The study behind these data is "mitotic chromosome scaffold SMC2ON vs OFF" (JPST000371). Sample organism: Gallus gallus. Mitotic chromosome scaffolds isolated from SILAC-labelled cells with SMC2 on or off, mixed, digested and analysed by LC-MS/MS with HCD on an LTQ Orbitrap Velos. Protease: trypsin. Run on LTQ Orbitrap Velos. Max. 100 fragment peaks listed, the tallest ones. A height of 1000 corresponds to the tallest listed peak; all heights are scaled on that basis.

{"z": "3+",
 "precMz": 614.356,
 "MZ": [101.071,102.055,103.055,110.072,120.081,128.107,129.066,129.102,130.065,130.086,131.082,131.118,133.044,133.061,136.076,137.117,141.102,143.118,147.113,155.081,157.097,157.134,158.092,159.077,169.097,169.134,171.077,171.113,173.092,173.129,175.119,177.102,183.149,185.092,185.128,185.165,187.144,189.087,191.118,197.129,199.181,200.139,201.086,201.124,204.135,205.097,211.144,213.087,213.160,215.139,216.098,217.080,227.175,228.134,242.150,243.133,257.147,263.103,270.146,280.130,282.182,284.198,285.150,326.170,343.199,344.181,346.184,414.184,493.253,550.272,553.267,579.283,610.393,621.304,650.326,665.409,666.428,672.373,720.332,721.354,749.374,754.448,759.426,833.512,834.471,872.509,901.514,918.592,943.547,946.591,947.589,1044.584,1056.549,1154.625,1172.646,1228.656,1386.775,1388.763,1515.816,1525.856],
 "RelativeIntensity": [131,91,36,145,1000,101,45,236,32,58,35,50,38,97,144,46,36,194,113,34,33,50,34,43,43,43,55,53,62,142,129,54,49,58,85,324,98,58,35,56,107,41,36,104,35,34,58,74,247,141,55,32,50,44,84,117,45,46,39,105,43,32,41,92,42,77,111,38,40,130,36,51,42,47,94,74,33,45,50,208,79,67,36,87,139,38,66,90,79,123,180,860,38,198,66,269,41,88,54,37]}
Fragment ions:
185.128  y1 +R[Label:13C(6)15N(4)]
579.283  y4 +HQE
650.326  y5 +A
1044.584  y9
1172.646  y10 +Q
1386.775  y12 +TL
1515.816  y13 +E
213.160  b2 +VL
1154.625  y10-18
185.165  a2
326.170  int IET-18
343.199  int TLQ
344.181  int IET
101.071  Q immonium
102.055  E immonium
110.072  H immonium
Matches:
  VLIETLQPLIAAHQER[Label:13C(6)15N(4)]	0.99
Intensity explained: 27%; Source protein: Tryptophan--tRNA ligase, cytoplasmic (WARS, E1C2Z5); Protein's organism: Gallus gallus; Measured neutral mass: 1840.046 Da